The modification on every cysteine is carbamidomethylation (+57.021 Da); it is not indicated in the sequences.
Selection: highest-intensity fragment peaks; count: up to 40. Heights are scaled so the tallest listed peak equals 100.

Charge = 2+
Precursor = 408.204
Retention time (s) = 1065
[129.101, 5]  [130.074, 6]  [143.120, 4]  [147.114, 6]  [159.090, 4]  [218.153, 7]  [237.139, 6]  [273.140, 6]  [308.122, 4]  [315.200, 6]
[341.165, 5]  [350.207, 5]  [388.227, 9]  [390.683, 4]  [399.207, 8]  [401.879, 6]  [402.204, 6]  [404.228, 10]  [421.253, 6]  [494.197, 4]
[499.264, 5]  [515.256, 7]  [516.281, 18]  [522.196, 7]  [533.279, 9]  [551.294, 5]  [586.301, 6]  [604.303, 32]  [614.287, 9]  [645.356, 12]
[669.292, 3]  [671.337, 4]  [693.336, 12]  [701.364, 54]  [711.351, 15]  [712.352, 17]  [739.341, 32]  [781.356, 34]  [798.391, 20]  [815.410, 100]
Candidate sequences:
* NPAEWAK (high)
Modifications: none; Cleavages seen: 6 of 6; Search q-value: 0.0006; Observed mass: 814.393 Da; Residues whose order the peaks leave open: none
Ion assignments: {"y(1)": 147.114, "y(2)": 218.153, "y(3)": 404.228, "y(4)": 533.279, "y(5)": 604.303, "y(6)": 701.364, "b(6)": 669.292, "y(1)-H2O": 129.101, "y(4)-H2O": 515.256, "y(5)-H2O": 586.301, "precursor-H2O++": 399.207, "precursor": 815.410, "imm. W": 159.090}

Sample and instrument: The digestion used trypsin.